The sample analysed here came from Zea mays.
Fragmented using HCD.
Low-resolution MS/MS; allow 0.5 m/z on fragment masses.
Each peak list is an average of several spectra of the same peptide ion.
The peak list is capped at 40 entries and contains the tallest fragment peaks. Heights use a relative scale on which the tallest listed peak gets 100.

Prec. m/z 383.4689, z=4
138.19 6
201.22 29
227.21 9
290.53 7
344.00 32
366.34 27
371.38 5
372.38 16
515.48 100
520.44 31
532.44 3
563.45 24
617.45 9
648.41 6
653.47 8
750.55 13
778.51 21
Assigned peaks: {"y5": 617.45, "b4": 520.44, "b8++": 515.48, "b8+++": 344.00, "y3-H2O": 371.38, "y3-NH3": 372.38, "b3-NH3": 366.34}
Assignment: RLLHAWHDILEK (confidence 90%)
Share of listed intensity explained: 64%
Bond coverage: 3 of 11